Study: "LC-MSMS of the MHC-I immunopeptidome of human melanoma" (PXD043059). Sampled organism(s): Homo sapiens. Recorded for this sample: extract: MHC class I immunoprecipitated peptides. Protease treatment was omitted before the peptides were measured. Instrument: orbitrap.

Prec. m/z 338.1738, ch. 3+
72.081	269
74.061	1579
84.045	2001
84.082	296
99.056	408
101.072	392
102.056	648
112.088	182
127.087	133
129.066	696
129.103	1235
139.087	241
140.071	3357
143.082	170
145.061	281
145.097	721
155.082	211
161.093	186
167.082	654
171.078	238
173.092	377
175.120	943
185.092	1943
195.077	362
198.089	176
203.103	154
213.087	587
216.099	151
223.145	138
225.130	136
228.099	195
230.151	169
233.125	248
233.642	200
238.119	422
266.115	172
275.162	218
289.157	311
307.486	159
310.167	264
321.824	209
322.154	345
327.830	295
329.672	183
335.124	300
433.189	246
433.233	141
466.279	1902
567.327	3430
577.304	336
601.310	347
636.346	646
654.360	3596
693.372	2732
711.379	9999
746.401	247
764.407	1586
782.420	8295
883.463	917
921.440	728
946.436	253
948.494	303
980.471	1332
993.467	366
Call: ETAGSTKYR
Match confidence: secure
Error: +1.0 ppm
Explained intensity: 72%
Backbone bonds with an ion: 7 of 8
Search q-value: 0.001
Organism: Homo sapiens
Stretches of unproven order: K7-Y8
Marked peaks: 711.379 y6; 782.420 y7; 654.360 y5; 567.327 y4; 693.372 y6-H2O; 84.045 imm E-H2O; 466.279 y3; 764.407 y7-H2O; 74.061 imm T; 175.120 y1; 883.463 y8; 145.097 TA-CO internal; 129.066 AG internal; 102.056 a1; 636.346 y5-H2O; 213.087 b2-H2O; 101.072 AG-CO internal; 173.092 TA internal; 84.082 imm K-NH3; 145.061 GS internal; 275.162 y4-H2O^2; 155.082 TA-H2O internal; 233.642 y3^2; 112.088 imm R-NH3; 198.089 AGS-H2O internal; 230.151 TK internal; 203.103 a2; 216.099 AGS internal; 433.233 y8-H2O^2; 225.130 y3-NH3^2